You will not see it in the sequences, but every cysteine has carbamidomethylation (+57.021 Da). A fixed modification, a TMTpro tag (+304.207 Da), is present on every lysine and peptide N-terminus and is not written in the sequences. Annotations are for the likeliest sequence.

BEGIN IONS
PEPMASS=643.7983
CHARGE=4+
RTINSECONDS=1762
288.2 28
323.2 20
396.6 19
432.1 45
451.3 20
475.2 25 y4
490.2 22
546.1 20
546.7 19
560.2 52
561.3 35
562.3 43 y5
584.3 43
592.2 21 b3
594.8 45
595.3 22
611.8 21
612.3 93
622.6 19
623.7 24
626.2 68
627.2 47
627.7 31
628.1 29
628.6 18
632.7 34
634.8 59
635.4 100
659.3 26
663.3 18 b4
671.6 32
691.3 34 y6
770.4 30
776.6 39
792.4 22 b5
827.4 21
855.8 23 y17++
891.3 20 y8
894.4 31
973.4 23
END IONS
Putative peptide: SEAAEAGNGAETM(ox)AAEAESAQTR
ID confidence: 0.90
Elemental formula: C95[13C]7H167N29[15N]2O44S; Monoisotopic mass: 2571.1679 Da; Protein: A-kinase anchor protein 8 (AKAP8, O43823); Residues: 644-666; Protein's organism: Homo sapiens; Stretches of unproven order: S1-A3, G7-A15, E16-A17, A20-R23

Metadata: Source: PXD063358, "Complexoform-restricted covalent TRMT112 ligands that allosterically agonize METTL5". The sample material stems from Homo sapiens. Proteins were digested with trypsin. The fragments were produced by CID. MS2 resolution: low (0.5 m/z tolerance).